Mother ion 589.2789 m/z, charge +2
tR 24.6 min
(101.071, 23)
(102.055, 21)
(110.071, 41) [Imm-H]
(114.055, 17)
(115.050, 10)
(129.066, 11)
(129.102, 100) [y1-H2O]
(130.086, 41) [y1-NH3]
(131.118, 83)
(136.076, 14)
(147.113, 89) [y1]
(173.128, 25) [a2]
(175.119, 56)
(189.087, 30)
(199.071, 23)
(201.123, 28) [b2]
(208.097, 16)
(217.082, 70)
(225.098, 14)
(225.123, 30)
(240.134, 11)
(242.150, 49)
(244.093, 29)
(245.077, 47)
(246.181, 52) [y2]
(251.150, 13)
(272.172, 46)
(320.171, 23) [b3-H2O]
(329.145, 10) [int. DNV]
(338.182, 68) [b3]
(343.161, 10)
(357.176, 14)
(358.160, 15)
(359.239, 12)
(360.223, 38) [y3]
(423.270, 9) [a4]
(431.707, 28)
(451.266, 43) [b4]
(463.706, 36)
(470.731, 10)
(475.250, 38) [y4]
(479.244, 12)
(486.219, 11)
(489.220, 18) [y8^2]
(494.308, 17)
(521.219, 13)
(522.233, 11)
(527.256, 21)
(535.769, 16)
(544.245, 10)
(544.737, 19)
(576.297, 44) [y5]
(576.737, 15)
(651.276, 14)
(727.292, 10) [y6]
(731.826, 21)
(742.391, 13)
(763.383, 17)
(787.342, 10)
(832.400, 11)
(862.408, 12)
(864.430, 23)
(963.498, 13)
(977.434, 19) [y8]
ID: ISHIC[+47.9847]TDNVK
Match confidence: 90%
Elemental formula: C47H80N14O19S
Calculated monoisotopic mass: 1176.5445 Da
Bonds covered: 8 of 9
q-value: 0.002
Measured neutral mass: 1176.543 Da
Stretches of unproven order: I1-S2

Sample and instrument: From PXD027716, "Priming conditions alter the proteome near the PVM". Sample origin: Mus musculus. Recorded for this sample: strain: T. gondii ME49 expressing GFP and luciferase; material: bone marrow-derived dendritic cells; treatment: Toxoplasma gondii infection; time: 2 h post-infection. Digestion was done with trypsin. Fragment spectra were generated by HCD and measured on Q Exactive HF.